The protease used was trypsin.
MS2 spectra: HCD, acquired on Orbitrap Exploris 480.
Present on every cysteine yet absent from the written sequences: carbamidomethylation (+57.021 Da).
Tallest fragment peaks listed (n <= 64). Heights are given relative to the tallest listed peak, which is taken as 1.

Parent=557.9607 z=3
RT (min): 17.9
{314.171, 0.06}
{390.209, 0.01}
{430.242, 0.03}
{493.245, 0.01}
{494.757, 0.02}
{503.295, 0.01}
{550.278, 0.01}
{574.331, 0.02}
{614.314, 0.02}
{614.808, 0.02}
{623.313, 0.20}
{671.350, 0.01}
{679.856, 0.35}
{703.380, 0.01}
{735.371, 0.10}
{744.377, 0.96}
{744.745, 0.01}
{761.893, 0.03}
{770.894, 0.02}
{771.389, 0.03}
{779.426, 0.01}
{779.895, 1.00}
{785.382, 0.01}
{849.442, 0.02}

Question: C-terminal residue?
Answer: Arginine [R].

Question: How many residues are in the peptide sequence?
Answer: 14 amino acid residues.

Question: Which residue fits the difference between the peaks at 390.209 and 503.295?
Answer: The spacing of 113.086 matches leucine or isoleucine (L/I), whose residue mass is 113.084.

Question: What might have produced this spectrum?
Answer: IAELEQEREALNTR [very strong, 99%]

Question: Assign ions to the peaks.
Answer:
b3	314.171
y3	390.209
y7++	430.242
y4	503.295
y9-NH3++	550.278
y5	574.331
y10-H2O++	614.314
y10++	623.313
y11++	679.856
y6	703.380
y12-H2O++	735.371
y12++	744.377
y13-H2O++	770.894
y13-NH3++	771.389
y13++	779.895

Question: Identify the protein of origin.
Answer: Chemotaxis protein MotB (MXAN_0855, Q1DE07), residues 59 to 72.

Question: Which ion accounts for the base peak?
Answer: m/z 779.895 corresponds to y13++, i.e. the last 13 residues (AELEQEREALNTR), charge 2+.

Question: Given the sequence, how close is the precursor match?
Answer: The calculated m/z comes out at 557.9602, for an error of +0.9 ppm.

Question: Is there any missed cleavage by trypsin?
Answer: 1, located after R8.